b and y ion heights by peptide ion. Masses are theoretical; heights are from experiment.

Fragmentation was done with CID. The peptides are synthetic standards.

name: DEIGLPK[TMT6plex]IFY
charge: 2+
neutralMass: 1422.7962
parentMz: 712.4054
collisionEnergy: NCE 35
x: [896.5443,621.8684,528.2664,590.3706,548.3342,415.1823,1066.6498,1095.6611,329.1496,358.1609,448.7758,245.0768,982.5771,491.7922,533.8286,1009.6284,442.2336,505.3178,625.3192,799.4915]
ab: [100,40,34,21,16,12,12,11,8,5,5,4,4,3,3,3,2,2,1,1]
assignment: ["y(5)+","b(9)++","b(5)+","y(8)++","b(8)++","b(4)+","y(7)+","b(8)+","y(2)+","b(3)+","y(5)++","b(2)+","b(7)+","b(7)++","y(7)++","y(6)+","y(3)+","y(6)++","b(6)+","y(4)+"]

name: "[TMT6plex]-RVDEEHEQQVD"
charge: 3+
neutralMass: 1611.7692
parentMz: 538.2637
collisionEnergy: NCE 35
x: [485.3397,690.8389,626.8096,498.2590,562.7803,489.2303,300.6870,233.1132,740.3731,429.7296]
ab: [100,71,59,18,18,15,12,6,6,3]
assignment: ["b(2)+","b(9)++","b(8)++","b(6)++","b(7)++","y(4)+","b(3)++","y(2)+","b(10)++","b(5)++"]

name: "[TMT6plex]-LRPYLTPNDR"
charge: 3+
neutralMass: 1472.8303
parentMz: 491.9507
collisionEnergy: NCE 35
x: [650.3666,175.1190,592.8531,501.2416,602.2892,436.7814,715.3734,250.1813,251.1244,290.1459,872.5555,973.6032,343.2543,380.2394,404.1888,487.3052,975.4894]
ab: [100,14,10,9,9,5,4,3,2,2,2,2,1,1,1,1,1]
assignment: ["b(9)++","y(1)+","b(8)++","y(4)+","y(5)+","b(5)++","y(6)+","b(2)++","y(4)++","y(2)+","b(5)+","b(6)+","b(1)+","b(4)++","y(3)+","b(6)++","y(8)+"]

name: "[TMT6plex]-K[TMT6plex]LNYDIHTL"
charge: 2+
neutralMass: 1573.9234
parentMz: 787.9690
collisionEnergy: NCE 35
x: [671.8978,546.8263,1092.6454,700.5121,603.3683,1205.7294,722.4216,370.2085,483.2926,587.4281,977.6184,814.5551,988.5098,598.3195,761.3828]
ab: [100,71,61,54,36,33,26,6,6,5,4,3,2,1,1]
assignment: ["b(7)++","b(5)++","b(5)+","b(2)+","b(6)++","b(6)+","b(8)++","y(3)+","y(4)+","b(1)+","b(4)+","b(3)+","y(8)+","y(5)+","y(6)+"]

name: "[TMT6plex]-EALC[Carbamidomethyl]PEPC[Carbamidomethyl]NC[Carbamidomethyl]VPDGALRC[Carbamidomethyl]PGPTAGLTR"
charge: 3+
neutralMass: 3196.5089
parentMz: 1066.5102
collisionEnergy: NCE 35
x: [713.8828,1135.0354,1771.7651,929.4600,1248.0830,1328.0984,703.3646,869.4839,1384.6404,1426.7583,543.3340,430.2499,1029.5146,1420.1589,1559.6854,819.9227,1512.2059,359.2128,1165.0234,715.4097,515.2609,772.4312,949.4722,1242.0605,1300.5863,1460.6169,1461.6820,649.8535,1085.0081,1186.5435,1199.5566,1405.1400]
ab: [100,25,25,22,19,17,14,12,11,11,7,6,6,6,6,5,5,4,4,3,2,2,2,2,2,2,2,1,1,1,1,1]
assignment: ["y(14)++","y(21)++","b(13)+","b(6)+","y(23)++","y(24)++","b(4)+","y(9)+","y(25)++","y(14)+","b(3)+","b(2)+","y(10)+","y(26)++","b(11)+","y(16)++","b(26)++","b(1)+","b(18)++","y(7)+","y(10)++","y(8)+","y(18)++","b(20)++","b(9)+","b(10)+","b(25)++","y(12)++","b(17)++","b(8)+","y(22)++","b(24)++"]

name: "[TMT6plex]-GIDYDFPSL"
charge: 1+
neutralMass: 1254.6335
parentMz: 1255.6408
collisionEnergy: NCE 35
x: [793.3929,940.4614,515.3027,1124.5461,678.3660,1037.5142,400.2757]
ab: [100,61,22,11,6,6,2]
assignment: ["b(5)+","b(6)+","b(3)+","b(8)+","b(4)+","b(7)+","b(2)+"]

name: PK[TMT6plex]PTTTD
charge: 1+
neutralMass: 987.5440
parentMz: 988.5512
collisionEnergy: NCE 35
x: [455.3179,855.5137,891.4985,754.4661,534.2406,653.4184,552.3707]
ab: [100,71,31,18,14,10,2]
assignment: ["b(2)+","b(6)+","y(6)+","b(5)+","y(5)+","b(4)+","b(3)+"]

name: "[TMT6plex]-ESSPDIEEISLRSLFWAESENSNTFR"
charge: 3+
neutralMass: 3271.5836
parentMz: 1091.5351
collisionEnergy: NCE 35
x: [1264.6244,745.3566,1457.6963,1160.0890,1143.5612,1060.0491,1370.6643,954.4276,1268.1262,1116.5258,967.0095,987.4832,738.3529,1079.0398,1340.5865,1549.7433,793.4172,1154.5072,1414.1803,533.2769,858.4406,1229.6099,1487.6550,1325.1477,1687.7711,1022.4978,1425.6852,359.2128,893.4752,1095.5676,1476.2090,446.2448,1203.6050,1322.1379,836.9332,1208.0824,1368.6637,624.3100,744.3311,867.3955,1083.4701,1316.6420,1429.7260,1600.7390,922.4398,978.9818,1785.9431]
ab: [100,48,36,35,34,32,32,24,22,19,17,17,15,14,13,13,12,12,12,11,10,10,10,9,8,7,7,6,6,6,6,5,5,5,4,4,4,3,3,3,3,3,3,3,2,2,1]
assignment: ["y(21)++","b(5)+","y(25)++","b(18)++","y(19)++","b(16)++","y(23)++","y(8)+","b(20)++","b(8)+","b(15)++","b(7)+","y(6)+","y(18)++","y(11)+","b(25)++","b(12)++","y(10)+","y(24)++","b(3)+","b(6)+","b(9)+","y(12)+","b(21)++","y(14)+","y(17)++","b(23)++","b(1)+","b(14)++","b(17)++","b(24)++","b(2)+","b(19)++","y(22)++","b(13)++","y(20)++","b(22)++","y(5)+","y(12)++","y(7)+","y(9)+","b(10)+","b(11)+","y(13)+","y(15)++","y(16)++","b(14)+"]

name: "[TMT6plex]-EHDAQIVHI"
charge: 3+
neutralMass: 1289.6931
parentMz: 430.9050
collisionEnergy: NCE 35
x: [306.1530,341.6715,580.3065,405.7008,462.2429,248.6395,511.7770,496.2717,609.3719,269.1608,481.3133,680.4090,368.2292,682.3358,359.2128,611.2986,795.4359,305.1896,340.7081,1022.5468,398.2216,810.3943,132.1019,466.7511,923.4784]
ab: [100,73,62,60,55,31,30,27,26,25,25,22,13,10,9,8,8,7,7,6,4,3,2,2,2]
assignment: ["b(3)++","b(4)++","b(8)++","b(5)++","b(6)++","b(2)++","b(7)++","b(2)+","y(5)+","y(2)+","y(4)+","y(6)+","y(3)+","b(4)+","b(1)+","b(3)+","y(7)+","y(5)++","y(6)++","b(7)+","y(7)++","b(5)+","y(1)+","y(8)++","b(6)+"]

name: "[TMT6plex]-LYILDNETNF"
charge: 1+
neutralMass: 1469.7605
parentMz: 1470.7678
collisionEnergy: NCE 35
x: [847.5127,1090.5981,1305.6888,619.4017,1191.6459,732.4857,961.5556,506.3176,1128.5208]
ab: [100,56,47,28,28,25,22,18,3]
assignment: ["b(5)+","b(7)+","b(9)+","b(3)+","b(8)+","b(4)+","b(6)+","b(2)+","y(9)+"]

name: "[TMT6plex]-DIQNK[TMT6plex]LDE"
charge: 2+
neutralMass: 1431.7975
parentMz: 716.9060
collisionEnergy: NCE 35
x: [643.3795,586.3398,529.3240,345.1971,1088.6149,847.4723,458.2812,700.3827,733.4293,975.5308]
ab: [100,18,12,9,6,4,3,3,2,2]
assignment: ["b(7)++","b(3)+","b(5)++","b(1)+","y(7)+","y(5)+","b(2)+","b(4)+","y(4)+","y(6)+"]

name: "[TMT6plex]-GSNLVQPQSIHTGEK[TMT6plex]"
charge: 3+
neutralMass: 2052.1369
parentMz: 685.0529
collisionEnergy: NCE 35
x: [828.4777,663.3875,613.3406,562.3398,800.4464,700.4191,601.3507,746.4095,376.2757,695.8857,1253.7051,1225.6738,400.7268,1000.5625,488.2666,505.3183,500.7849,783.4460,840.4675,913.5305,1140.6211,839.4415,1053.5890,564.8141,457.2689,774.9202,883.9836,677.3698,726.9041,925.5305,287.1917,374.2237]
ab: [100,80,49,46,46,31,26,26,19,16,13,11,10,9,8,8,7,7,7,7,7,6,6,5,4,4,4,2,2,2,1,1]
assignment: ["b(6)+","y(4)+","y(9)++","y(3)+","y(5)+","b(5)+","b(4)+","b(12)++","y(1)+","b(11)++","b(10)+","y(9)+","y(5)++","y(7)+","b(3)+","y(2)+","y(7)++","y(12)++","y(13)++","y(6)+","b(9)+","b(14)++","b(8)+","y(8)++","y(6)++","b(13)++","y(14)++","y(10)++","y(11)++","b(7)+","b(1)+","b(2)+"]

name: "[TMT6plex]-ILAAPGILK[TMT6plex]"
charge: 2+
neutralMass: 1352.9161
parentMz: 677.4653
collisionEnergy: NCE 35
x: [756.5181,598.4125,376.2757,489.3598,527.3754,827.5552,1011.6764,343.2543,456.3383,898.5923,659.4653,978.6549,865.5709,602.4438,414.2812,752.4868,330.2363,378.7627,695.4653,506.3418]
ab: [100,88,78,70,47,39,28,27,21,21,14,14,11,6,4,3,2,2,2,1]
assignment: ["y(5)+","b(4)+","y(1)+","y(2)+","b(3)+","y(6)+","y(8)+","b(1)+","b(2)+","y(7)+","y(4)+","b(8)+","b(7)+","y(3)+","y(6)++","b(6)+","y(4)++","y(5)++","b(5)+","y(8)++"]